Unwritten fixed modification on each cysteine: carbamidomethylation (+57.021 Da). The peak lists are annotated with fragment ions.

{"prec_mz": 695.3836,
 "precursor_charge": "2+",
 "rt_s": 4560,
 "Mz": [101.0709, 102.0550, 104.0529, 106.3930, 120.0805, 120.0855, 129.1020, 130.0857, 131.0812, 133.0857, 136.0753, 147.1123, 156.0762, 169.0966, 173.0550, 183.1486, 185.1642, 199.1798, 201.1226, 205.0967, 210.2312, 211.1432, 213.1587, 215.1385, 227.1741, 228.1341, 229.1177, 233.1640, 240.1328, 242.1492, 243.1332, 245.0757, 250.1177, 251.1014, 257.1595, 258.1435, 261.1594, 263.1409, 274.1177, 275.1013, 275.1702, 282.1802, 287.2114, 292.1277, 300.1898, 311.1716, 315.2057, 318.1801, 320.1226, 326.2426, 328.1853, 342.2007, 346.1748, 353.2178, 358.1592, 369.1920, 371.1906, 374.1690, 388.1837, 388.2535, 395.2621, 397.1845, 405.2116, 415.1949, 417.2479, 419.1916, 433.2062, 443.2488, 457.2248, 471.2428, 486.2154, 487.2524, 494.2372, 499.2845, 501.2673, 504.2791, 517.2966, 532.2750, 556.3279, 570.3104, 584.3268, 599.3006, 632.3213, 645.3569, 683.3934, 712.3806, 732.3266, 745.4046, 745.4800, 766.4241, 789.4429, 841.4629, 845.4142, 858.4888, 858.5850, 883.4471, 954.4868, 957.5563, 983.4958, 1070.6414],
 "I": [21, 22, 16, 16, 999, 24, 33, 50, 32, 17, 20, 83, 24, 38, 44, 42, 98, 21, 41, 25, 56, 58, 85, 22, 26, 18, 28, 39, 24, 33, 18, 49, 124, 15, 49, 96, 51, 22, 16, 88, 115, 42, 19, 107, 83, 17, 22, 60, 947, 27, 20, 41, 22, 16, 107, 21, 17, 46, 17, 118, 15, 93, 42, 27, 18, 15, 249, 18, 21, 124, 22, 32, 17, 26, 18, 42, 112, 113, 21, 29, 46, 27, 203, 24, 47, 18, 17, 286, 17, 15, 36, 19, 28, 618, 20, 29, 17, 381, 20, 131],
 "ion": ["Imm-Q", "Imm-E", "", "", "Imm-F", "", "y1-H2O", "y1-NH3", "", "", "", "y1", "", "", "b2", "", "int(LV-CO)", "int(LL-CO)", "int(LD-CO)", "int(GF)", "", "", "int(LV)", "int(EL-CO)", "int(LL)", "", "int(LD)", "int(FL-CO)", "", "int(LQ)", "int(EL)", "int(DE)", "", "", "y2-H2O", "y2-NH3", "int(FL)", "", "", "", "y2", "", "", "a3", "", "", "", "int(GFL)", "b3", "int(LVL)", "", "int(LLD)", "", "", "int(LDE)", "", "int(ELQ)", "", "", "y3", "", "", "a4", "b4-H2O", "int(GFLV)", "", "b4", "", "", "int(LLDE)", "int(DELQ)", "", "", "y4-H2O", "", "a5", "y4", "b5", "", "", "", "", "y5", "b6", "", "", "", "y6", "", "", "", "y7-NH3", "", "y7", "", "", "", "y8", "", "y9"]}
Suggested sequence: DGFLVLLDELQK
Reliability: 99%
Mods: none
Molecular formula: C64H104N14O20
Monoisotopic mass: 1388.7551 Da
Precursor mass error: -1.8 ppm
Intensity explained: 79%
Bonds covered: 10 of 11
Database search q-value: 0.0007
Source protein: Pre-mRNA-processing factor 40 homolog B-like (LOC116307888, A0A6P8JBK3)
Residues: 523-534
Residues whose order the peaks leave open: D1-G2

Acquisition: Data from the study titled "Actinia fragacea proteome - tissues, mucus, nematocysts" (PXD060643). Sample: Actinia fragacea. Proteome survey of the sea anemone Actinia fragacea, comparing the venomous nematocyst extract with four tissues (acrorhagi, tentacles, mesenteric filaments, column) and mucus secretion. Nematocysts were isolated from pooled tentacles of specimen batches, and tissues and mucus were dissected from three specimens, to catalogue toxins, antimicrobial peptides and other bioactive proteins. Sample details: extract: SDT buffer protein extract, trypsin digest. Proteins were cut into peptides with trypsin. The fragmentation method was HCD, and the measurements were made on Q Exactive HF.